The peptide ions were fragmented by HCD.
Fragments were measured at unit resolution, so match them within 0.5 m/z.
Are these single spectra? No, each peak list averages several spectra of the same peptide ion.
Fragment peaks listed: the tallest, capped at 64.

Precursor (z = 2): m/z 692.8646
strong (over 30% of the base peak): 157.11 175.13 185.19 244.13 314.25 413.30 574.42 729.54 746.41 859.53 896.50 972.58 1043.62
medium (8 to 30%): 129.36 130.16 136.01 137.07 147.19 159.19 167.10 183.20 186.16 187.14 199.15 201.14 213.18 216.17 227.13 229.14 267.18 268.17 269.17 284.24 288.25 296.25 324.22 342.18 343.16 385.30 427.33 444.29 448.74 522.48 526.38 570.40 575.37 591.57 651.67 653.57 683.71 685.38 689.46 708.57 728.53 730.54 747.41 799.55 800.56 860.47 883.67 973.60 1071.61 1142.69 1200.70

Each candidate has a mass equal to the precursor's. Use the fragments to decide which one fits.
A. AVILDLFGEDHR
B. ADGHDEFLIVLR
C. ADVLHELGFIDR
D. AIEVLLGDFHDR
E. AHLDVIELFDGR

D, peptide AIEVLLGDFHDR.

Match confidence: 0.99
Fragment ions: 175.13 -> y1 | 427.33 -> y3 | 574.42 -> y4 | 689.46 -> y5 | 746.41 -> y6 | 859.53 -> y7 | 972.58 -> y8 | 1071.61 -> y9 | 1200.70 -> y10 | 185.19 -> b2 | 314.25 -> b3 | 413.30 -> b4 | 526.38 -> b5 | 167.10 -> b2-H2O | 296.25 -> b3-H2O | 157.11 -> a2 | 385.30 -> a4 | 575.37 -> y4 isotope | 747.41 -> y6 isotope | 860.47 -> y7 isotope | 973.60 -> y8 isotope